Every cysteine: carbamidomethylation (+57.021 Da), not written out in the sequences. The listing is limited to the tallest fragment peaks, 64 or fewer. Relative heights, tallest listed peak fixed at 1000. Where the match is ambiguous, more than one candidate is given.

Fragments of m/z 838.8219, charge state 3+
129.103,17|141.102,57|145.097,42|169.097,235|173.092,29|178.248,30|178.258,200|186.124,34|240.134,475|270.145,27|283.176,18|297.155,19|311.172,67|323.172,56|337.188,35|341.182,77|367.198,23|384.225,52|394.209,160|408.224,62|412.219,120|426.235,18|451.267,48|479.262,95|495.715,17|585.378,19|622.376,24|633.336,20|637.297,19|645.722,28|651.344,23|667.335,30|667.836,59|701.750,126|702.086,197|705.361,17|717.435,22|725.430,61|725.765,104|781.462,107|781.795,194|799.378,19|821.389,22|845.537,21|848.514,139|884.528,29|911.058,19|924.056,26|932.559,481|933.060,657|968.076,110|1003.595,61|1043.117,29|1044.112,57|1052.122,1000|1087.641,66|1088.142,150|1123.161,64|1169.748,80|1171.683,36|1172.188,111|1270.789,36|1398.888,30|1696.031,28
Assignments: 717.435 is y_7 | 845.537 is y_8 +K | 1169.748 is y_11 +PVK | 585.378 is y_11 2+ | 1270.789 is y_12 +T | 1398.888 is y_13 +K | 1696.031 is y_16 +PAE | 848.514 is y_16 2+ | 932.559 is y_18 2+ +PA | 968.076 is y_19 2+ +A | 1003.595 is y_20 2+ +A | 1052.122 is y_21 2+ +P | 1087.641 is y_22 2+ +A | 1123.161 is y_23 2+ +A | 1171.683 is y_24 2+ +P | 781.462 is y_24 3+ | 173.092 is b_2 +TA | 270.145 is b_3 +P | 341.182 is b_4 +A | 412.219 is b_5 +A | 651.344 is b_8 +PAA | 1043.117 is y_21-H2O 2+ | 323.172 is b_4-H2O | 394.209 is b_5-H2O | 633.336 is b_8-H2O | 145.097 is a_2 | 384.225 is a_5 | 141.102 is AP-CO internal | 169.097 is AP internal | 240.134 is APA internal | 311.172 is APAA internal | 337.188 is PAAP internal | 408.224 is PAAPA internal | 426.235 is PAEK internal | 479.262 is PAAPAA internal | 781.795 is y_24 3+ isotope | 933.060 is y_18 2+ isotope | 1088.142 is y_22 2+ isotope
First choice: TAPAAPAAPAPAEKTPVKKKARKSAG
Conf.: secure
Modifications: none; Theoretical neutral mass: 2513.4442 Da; Bonds covered: 13 of 25; Source protein: Histone H1.4 (H1-4, P10412); Position in protein: 4-29; Neutral mass: 2513.444 Da

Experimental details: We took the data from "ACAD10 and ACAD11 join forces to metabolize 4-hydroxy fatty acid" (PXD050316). Sample: Homo sapiens. Digestion of the proteins employed Glu-C. The fragmentation method was HCD, and the measurements were made on Orbitrap Fusion Lumos.